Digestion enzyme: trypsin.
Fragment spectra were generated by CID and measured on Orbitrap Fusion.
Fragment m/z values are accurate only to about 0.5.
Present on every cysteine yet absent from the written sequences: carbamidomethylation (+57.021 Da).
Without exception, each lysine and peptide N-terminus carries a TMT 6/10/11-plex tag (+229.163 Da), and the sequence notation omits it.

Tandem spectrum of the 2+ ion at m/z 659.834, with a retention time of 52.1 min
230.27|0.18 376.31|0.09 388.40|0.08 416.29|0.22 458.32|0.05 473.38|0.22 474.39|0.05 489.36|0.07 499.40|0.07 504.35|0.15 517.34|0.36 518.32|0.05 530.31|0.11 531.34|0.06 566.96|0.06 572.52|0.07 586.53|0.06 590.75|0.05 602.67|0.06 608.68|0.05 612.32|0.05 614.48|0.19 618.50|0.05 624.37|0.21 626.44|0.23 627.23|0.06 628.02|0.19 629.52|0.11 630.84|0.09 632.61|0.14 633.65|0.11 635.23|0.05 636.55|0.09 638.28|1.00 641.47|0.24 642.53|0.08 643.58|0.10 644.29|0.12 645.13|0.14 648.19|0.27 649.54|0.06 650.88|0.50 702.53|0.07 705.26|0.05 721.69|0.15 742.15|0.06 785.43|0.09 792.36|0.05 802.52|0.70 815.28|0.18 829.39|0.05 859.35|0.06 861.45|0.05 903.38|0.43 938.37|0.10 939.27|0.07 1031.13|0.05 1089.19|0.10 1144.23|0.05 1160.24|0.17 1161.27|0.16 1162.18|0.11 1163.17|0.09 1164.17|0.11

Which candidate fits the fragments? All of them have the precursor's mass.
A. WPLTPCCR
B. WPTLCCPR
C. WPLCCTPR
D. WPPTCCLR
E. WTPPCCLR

WTPPCCLR, candidate E.

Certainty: almost certain, 99%
Assignments: 388.40 a1, 416.29 b1, 489.36 a2, 499.40 b2-18, 517.34 b2, 518.32 b2 M+1, 586.53 a3, 614.48 b3, 650.88 p-18(2+), 705.26 y5, 785.43 y6-17, 802.52 y6, 903.38 y7